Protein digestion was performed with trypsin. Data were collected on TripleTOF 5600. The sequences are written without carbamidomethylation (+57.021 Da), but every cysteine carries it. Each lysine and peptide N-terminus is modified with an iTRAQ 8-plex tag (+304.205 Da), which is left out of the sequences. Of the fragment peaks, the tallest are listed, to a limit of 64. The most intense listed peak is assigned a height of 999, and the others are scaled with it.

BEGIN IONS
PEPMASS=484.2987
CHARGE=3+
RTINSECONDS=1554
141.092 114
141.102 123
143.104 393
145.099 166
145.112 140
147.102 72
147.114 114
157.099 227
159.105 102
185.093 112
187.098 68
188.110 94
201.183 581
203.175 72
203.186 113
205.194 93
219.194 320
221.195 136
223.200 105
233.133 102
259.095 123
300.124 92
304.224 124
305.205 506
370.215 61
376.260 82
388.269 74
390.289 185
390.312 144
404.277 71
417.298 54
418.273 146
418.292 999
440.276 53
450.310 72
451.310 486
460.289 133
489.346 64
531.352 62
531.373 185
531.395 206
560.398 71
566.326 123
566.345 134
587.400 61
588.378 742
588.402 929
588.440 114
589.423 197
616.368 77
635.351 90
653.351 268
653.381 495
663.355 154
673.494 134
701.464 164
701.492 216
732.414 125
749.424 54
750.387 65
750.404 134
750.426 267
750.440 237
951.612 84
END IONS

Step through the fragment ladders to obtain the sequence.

Precursor m/z 484.2987, charge 3+, neutral mass 1449.874 Da.

y series, read from the C-terminus, beginning at water plus a proton (19.018):
y1 451.310: +432.292 = K(+304.21)
y2 566.345: +115.035 = D
y3 653.381: +87.036 = S
y4 750.426: +97.045 = P
Taking the last y ion from MH+ leaves 700.46 = a gap that this step does not resolve

Take a proton (1.007) as the start and read the b series from the N-terminus:
b1 418.292: +417.285 = L/I with the terminal +304.21
b2 531.373: +113.081 = L/I
b3 588.402: +57.029 = G
b4 701.492: +113.090 = L/I

Peptide matched to the spectrum: LLGIPSDK, computed mass 1449.902 Da. Note that the steps do not separate L from I.

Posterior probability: 99%
Peak labels: 418.292 = b_1, 451.310 = y_1, 531.373 = b_2, 560.398 = a_3, 566.345 = y_2, 588.402 = b_3, 653.381 = y_3, 673.494 = a_4, 701.492 = b_4, 732.414 = y_4-H2O, 750.426 = y_4